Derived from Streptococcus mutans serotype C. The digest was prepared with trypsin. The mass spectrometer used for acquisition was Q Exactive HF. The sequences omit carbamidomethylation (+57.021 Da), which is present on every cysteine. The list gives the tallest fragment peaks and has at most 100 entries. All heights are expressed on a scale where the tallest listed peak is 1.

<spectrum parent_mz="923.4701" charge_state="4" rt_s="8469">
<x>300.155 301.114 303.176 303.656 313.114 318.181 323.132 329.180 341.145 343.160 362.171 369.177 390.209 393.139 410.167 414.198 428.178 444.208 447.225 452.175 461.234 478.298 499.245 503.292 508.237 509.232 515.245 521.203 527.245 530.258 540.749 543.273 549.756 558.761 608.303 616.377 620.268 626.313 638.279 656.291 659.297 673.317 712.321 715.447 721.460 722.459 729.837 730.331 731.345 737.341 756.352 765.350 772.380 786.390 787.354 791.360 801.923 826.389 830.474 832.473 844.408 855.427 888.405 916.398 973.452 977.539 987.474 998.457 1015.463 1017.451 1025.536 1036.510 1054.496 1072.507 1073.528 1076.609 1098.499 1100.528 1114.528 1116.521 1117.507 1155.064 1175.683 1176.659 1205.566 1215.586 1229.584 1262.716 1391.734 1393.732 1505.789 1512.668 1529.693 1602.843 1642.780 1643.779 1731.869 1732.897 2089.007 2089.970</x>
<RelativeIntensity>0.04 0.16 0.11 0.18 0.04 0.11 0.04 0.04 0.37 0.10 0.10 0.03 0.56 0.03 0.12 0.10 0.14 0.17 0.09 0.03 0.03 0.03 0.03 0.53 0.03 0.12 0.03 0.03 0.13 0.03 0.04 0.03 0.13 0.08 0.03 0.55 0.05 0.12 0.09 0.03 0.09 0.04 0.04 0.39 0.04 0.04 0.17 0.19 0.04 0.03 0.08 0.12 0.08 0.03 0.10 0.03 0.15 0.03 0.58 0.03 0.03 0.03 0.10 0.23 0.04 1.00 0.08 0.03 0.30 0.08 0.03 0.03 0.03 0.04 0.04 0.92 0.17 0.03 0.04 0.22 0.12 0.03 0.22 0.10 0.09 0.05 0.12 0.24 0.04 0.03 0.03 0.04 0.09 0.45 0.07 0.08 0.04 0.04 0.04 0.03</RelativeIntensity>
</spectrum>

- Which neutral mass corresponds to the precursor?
  With 1.00728 as the proton mass, (m/z − 1.00728) × 4 = 3689.851 Da.

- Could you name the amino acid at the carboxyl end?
  R, that is, arginine.

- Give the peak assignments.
  y2 at 303.176, y3 at 390.209, y4 at 503.292, y5 at 616.377, y6 at 715.447, y7 at 830.474, y8 at 977.539, y9 at 1076.609, y10 at 1175.683, y11 at 1262.716, y12 at 1391.734, y13 at 1505.789, y14 at 1602.843, y14^2 at 801.923, y15 at 1731.869, b5 at 530.258, b6 at 659.297, b7 at 730.331, b8 at 787.354, b9 at 916.398, b10 at 1015.463, b10^2 at 508.237, b11 at 1116.521, b11^2 at 558.761, b12 at 1229.584, b14^2 at 729.837, b15 at 1529.693, b15^2 at 765.350, b16 at 1642.780, b20 at 2089.007, b7-H2O at 712.321, b11-H2O at 1098.499, b11-H2O^2 at 549.756, b15-NH3 at 1512.668, b15-H2O^2 at 756.352, a9 at 888.405, a10 at 987.474, DAI internal at 300.155, NDA internal at 301.114, IFG internal at 318.181, EPN-H2O internal at 323.132, KEA internal at 329.180, EPN internal at 341.145, LND internal at 343.160, VFD internal at 362.171, LNDA internal at 414.198, PNES internal at 428.178, TLND internal at 444.208, DAIF internal at 447.225, PNESV internal at 527.245, PNESVV internal at 626.313, b16 isotope at 1643.779

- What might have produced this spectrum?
  DQTGKEAGEVTLNDAIFGIEPNESVVFDVIISQR (confident, 99%)

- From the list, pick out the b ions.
  b5, b6, b7, b8, b9, b10, b11, b12, b14, b15, b16 and b20.